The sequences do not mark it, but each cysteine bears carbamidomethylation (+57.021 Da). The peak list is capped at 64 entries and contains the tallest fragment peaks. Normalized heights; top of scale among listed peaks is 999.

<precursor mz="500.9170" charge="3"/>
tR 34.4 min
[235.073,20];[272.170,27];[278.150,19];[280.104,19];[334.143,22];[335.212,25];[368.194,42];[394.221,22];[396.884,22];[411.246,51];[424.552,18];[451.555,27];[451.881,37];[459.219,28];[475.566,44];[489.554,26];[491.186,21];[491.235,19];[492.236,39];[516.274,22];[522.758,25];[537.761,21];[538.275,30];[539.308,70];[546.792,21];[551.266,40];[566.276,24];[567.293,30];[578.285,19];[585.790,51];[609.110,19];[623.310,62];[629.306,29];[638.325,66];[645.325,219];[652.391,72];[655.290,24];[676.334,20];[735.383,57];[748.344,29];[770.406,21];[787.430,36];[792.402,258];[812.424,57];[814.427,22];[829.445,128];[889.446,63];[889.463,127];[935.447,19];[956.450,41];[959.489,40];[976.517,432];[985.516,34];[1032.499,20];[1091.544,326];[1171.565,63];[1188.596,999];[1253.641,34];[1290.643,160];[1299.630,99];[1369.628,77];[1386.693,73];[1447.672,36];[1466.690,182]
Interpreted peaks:
- y2, 272.170
- y5 2+, 335.212
- y6, 829.445
- y7, 976.517
- y8, 1091.544
- y9, 1188.596
- y10 2+, 645.325
- y11, 1386.693
- y3-NH3, 411.246
- y4-NH3, 539.308
- y5-NH3, 652.391
- y6-NH3, 812.424
- y7-NH3, 959.489
- y8-NH3 2+, 537.761
- y9-NH3, 1171.565
- y9-H2O 2+, 585.790
Top hit: NPTPDFCIQRPR
Confidence in the match: high
Competing matches: n/a
Modified residues: only the fixed ones
Elemental formula: C64H101N21O19S
Calculated monoisotopic mass: 1499.7303 Da
Backbone bonds with an ion: 8 of 11
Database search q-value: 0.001
Order not fixed by the main ion series: I8-R10, P11-R12

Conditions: The sample was obtained from Adineta vaga. Conditions of this sample: material: whole animal soluble protein extract. The protease used was trypsin. Data were collected on timsTOF Pro.